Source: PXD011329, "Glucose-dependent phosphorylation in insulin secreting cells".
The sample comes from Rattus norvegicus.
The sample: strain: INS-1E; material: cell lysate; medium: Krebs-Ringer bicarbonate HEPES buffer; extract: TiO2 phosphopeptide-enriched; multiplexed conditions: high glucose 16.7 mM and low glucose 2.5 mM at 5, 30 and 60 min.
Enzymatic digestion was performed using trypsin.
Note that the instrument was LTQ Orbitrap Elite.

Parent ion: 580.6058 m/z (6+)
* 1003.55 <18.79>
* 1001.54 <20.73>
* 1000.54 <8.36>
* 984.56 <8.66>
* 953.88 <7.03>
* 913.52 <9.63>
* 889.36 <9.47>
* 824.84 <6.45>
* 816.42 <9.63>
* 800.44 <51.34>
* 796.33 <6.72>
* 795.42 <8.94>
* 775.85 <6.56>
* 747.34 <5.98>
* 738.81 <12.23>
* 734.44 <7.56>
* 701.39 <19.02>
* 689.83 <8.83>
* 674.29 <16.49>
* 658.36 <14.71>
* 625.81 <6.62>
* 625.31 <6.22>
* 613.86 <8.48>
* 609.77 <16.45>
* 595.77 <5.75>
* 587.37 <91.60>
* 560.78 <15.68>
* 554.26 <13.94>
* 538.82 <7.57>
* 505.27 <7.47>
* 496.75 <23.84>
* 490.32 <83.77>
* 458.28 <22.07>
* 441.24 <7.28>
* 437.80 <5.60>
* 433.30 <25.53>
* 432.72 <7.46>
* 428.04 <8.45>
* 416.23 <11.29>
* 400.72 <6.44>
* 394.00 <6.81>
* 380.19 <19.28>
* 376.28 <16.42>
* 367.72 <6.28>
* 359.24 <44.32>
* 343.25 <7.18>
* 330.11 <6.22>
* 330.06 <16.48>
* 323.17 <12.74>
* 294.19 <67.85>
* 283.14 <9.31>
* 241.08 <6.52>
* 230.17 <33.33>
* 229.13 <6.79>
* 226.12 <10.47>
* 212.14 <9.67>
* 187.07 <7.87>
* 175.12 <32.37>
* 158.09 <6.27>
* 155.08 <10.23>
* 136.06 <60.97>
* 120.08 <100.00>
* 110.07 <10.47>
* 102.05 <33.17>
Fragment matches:
y1+: 376.28
y2+: 433.30
y3+: 490.32
y4+: 587.37
y4++: 294.19
y5+: 734.44
y5++: 367.72
y10++: 613.86
b2+: 416.23
b4+: 658.36
b5+: 795.42
b8++: 609.77
b9++: 674.29
b10++: 738.81
b11++: 796.33
b12++: 824.84
b13++: 889.36
b14++: 953.88
b6-H3PO4++: 432.72
b7-H3PO4++: 496.75
b8-H3PO4++: 560.78
b9-H3PO4++: 625.31
b10-H3PO4++: 689.83
b11-H3PO4++: 747.34
b12-H3PO4++: 775.85
internal GP: 155.08
internal GE: 187.07
internal PQ: 226.12
internal PQG: 283.14
internal PPQ: 323.17
internal LEH: 380.19
imm(E): 102.05
imm(H): 110.07
imm(F): 120.08
cleaved tag: 230.17
b9-H3PO4++ 13C: 625.81
Sequences that fit:
  (tmt)-GELEHS(ph)QQEEDGEEAM(ox)AGPPQGLFPGGK(tmt) | high
Elemental formula: C139[13C]8H227N36[15N]2O55PS | Monoisotopic mass: 3477.5801 Da | Matched intensity: 63% | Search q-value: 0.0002 | Neutral mass: 3477.591 Da | Order not fixed by the main ion series: G1-E2, L3-E4, S6-Q8, A15-G18, P19-L23